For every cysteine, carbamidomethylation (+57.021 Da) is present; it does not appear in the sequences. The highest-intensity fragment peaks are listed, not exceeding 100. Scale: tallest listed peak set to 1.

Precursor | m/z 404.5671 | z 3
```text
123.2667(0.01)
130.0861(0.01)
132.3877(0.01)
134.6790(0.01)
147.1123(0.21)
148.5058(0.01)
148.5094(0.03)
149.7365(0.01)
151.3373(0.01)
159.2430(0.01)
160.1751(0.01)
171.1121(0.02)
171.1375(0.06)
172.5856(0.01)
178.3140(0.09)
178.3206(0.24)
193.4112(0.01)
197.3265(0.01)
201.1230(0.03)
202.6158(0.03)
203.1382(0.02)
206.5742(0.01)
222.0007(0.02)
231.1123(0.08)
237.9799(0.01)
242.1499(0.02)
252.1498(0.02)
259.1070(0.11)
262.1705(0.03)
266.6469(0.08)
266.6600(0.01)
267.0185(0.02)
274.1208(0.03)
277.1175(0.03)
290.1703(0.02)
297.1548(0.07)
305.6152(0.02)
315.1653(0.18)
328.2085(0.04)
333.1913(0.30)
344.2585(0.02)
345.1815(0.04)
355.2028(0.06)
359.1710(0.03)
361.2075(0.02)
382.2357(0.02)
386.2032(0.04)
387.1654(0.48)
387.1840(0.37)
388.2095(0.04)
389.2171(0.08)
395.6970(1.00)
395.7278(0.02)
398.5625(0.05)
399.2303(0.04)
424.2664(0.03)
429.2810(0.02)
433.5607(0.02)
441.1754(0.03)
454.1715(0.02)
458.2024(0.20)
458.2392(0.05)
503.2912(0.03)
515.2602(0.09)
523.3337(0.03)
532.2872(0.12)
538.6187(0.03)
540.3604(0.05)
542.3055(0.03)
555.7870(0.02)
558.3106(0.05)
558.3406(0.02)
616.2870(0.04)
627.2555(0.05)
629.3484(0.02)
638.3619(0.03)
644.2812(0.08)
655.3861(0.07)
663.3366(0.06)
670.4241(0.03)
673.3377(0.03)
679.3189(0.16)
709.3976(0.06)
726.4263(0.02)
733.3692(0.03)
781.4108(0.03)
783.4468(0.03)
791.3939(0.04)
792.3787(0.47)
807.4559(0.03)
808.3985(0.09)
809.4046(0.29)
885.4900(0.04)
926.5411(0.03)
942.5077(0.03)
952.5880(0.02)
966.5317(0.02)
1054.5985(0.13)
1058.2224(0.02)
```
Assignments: y3++ +TQR at 202.6158 | y4 +V at 503.2912 | y4++ at 252.1498 | y6++ +DA at 345.1815 | z3 +TQR at 388.2095 | z5 +AV at 558.3106 | z6 +D at 673.3377 | z8 +LV at 885.4900 | z9 +G at 942.5077 | b4 at 424.2664 | b5 +V at 523.3337 | b5++ at 262.1705 | b6 +D at 638.3619 | b7 +A at 709.3976 | b7++ at 355.2028 | c3 +RPG at 328.2085 | c5 +LV at 540.3604 | c6 +D at 655.3861 | c7 +A at 726.4263 | c9 +VT at 926.5411 | c10 +Q at 1054.5985 | y7-NH3++ at 386.2032 | b8-H2O++ at 395.7278 | prec-H2O+++ at 398.5625
Proposed sequence: RPGLVDAVTQR
Assignment confidence: 90%
PTMs: none
Molecular formula: C51H90N18O16
Backbone bonds with an ion: 9 of 10
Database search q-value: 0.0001
Measured neutral mass: 1210.679 Da

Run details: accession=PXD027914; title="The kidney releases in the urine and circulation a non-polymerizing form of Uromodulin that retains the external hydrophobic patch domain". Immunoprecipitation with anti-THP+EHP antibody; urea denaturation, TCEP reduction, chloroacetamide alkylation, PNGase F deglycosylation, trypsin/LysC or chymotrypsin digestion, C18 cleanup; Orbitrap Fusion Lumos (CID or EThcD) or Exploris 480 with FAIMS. Sample details: organism: Homo sapiens; method: Orbitrap Fusion Lumos, trypsin digest, EThcD. For digestion, trypsin was used. How were the ions fragmented? By EThcD.